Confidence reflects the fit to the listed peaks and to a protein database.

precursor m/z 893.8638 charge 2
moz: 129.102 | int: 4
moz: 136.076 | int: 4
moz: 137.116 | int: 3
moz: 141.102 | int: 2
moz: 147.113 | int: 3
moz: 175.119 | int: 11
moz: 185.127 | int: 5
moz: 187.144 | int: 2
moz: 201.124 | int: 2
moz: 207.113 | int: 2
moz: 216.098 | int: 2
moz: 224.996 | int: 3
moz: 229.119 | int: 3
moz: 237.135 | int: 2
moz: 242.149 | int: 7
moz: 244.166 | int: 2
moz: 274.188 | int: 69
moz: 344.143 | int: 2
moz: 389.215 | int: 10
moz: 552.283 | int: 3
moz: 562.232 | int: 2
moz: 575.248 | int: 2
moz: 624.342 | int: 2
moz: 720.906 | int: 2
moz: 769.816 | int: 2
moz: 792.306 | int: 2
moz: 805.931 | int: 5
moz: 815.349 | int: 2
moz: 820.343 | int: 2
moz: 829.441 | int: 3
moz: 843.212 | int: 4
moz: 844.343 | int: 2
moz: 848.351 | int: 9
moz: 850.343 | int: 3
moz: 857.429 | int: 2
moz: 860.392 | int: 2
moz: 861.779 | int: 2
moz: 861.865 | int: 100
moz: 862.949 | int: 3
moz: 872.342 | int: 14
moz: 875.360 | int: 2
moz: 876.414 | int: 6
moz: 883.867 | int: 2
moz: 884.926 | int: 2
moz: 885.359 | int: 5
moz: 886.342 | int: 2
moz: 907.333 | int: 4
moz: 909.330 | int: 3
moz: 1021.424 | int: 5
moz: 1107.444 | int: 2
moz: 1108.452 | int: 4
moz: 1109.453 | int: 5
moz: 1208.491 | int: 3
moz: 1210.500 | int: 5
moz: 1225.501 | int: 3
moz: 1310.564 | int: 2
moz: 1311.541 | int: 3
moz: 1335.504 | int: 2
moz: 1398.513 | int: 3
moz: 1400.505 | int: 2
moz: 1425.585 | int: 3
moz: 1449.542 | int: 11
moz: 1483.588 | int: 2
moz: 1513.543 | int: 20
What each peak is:
y1	175.119
y2	274.188
y3	389.215
y10	1225.501
y12	1483.588
y13(2+)	820.343
b4	562.232
b11	1398.513
b12	1513.543
b12-CH4SO	1449.542
precursor-CH4SO(2+)	861.865
precursor-NH3(2+)	885.359
Suggested sequence: M[Oxidation]REEGFMC[Nethylmaleimide]GTDDVR [99%]
Modified residues: oxidation on M1 and N-ethylmaleimide on C8; Explained intensity: 59%; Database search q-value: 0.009; Precursor neutral mass: 1785.713 Da; Residues whose order the peaks leave open: G5-D11

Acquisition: The sample was obtained from Drosophila melanogaster. The sample: strain: S2R+; material: cells; silac mix: Hakai knockdown (heavy) vs lacZ control knockdown (light), forward. Protease: trypsin. Instrument: Q Exactive Plus (fragmentation by HCD).